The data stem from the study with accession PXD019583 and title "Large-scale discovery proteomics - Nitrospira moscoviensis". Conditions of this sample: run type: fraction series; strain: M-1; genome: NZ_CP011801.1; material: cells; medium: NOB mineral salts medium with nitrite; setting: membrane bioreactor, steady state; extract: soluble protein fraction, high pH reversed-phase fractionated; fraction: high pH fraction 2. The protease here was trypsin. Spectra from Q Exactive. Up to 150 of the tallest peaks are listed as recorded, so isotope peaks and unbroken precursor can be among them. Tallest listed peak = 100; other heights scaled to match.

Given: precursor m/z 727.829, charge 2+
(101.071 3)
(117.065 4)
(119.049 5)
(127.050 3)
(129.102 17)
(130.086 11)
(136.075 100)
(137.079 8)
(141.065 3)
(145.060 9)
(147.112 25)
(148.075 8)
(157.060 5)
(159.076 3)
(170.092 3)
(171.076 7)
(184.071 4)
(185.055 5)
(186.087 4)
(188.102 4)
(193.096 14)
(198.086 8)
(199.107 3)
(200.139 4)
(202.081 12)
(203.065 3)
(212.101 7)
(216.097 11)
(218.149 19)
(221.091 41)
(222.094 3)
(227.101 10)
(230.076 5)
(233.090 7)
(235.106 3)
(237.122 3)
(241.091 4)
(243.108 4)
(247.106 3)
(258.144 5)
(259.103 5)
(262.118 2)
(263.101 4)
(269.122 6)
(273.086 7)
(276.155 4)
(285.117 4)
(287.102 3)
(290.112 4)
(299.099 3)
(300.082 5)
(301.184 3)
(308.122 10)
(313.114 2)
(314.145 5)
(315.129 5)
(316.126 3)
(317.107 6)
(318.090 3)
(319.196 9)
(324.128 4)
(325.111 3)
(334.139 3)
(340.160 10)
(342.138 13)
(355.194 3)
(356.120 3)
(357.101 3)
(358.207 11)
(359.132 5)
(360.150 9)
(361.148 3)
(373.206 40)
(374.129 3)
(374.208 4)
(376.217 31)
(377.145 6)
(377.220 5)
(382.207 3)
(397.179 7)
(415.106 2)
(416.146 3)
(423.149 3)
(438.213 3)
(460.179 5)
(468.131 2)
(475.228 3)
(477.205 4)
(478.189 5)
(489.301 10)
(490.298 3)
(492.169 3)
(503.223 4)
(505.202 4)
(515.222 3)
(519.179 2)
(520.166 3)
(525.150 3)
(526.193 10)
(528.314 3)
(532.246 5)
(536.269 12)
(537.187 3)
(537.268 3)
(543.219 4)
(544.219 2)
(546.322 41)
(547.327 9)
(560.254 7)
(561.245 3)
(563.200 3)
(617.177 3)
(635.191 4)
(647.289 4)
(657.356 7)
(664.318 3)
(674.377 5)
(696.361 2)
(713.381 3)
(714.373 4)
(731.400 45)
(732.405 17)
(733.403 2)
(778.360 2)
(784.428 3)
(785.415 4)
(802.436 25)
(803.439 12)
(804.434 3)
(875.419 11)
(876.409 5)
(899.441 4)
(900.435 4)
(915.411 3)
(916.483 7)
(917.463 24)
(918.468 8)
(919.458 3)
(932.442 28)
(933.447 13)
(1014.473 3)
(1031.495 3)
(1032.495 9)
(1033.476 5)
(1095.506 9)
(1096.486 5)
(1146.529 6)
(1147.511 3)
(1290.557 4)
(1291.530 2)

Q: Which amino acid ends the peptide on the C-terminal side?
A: Lysine (K)

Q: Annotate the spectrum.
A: 147.112 y1, 276.155 y2, 373.206 y3, 536.269 y4, 778.360 y6, 875.419 y7, 438.213 y7^2, 932.442 y8, 1095.506 y9, 145.060 b2, 259.103 b3, 360.150 b4, 129.102 y1-18, 130.086 y1-17, 258.144 y2-18, 355.194 y3-18, 915.411 y8-17, 647.289 y11-17^2, 127.050 b2-18, 241.091 b3-18, 342.138 b4-18, 505.202 b5-18, 563.200 b6-17, 1291.530 b12-17, 117.065 a2, 269.122 internal-GPN, 340.160 internal-PNQ, 397.179 internal-GPNQ, 503.223 internal-PNQY, 101.071 imm(Q), 136.075 imm(Y), 137.079 imm(Y) M+1, 374.208 y3 M+1, 537.268 y4 M+1, 933.447 y8 M+1

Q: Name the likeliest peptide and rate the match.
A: GSNTYGPNQYPEK (99%)